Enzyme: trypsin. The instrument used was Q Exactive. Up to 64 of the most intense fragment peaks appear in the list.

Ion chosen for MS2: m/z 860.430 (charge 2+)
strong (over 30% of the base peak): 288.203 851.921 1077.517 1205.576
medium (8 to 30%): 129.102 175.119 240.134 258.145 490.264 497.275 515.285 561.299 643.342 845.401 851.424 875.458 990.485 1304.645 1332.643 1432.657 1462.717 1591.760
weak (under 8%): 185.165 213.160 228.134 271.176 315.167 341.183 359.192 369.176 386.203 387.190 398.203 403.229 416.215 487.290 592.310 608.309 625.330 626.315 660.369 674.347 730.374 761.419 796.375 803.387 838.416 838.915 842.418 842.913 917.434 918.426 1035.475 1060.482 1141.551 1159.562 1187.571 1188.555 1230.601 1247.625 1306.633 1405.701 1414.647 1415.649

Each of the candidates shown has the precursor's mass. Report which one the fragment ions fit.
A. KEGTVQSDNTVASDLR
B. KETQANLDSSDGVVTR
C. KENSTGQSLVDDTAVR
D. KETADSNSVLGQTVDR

Answer A: KEGTVQSDNTVASDLR. Number of matched b and y ions: 27 for A, 6 for B, 7 for C and 8 for D.

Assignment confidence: confident
Ion assignments:
mz,ion
175.119,y1
228.134,internal VQ
240.134,b2-H2O
258.145,b2
271.176,y2-NH3
288.203,y2
315.167,b3
359.192,internal TVAS
386.203,y3-NH3
387.190,internal EGTV
398.203,b4-H2O
403.229,y3
416.215,b4
487.290,a5
490.264,y4
497.275,b5-H2O
515.285,b5
561.299,y5
625.330,b6-H2O
626.315,b6-NH3
643.342,b6
660.369,y6
730.374,b7
761.419,y7
796.375,y15++
845.401,b8
851.424,precursor-H2O++
851.921,precursor-NH3++
875.458,y8
990.485,y9
1060.482,b10
1077.517,y10
1141.551,b11-H2O
1159.562,b11
1187.571,y11-H2O
1188.555,y11-NH3
1205.576,y11
1230.601,b12
1304.645,y12
1405.701,y13
1414.647,b14-H2O
1432.657,b14
1462.717,y14
1591.760,y15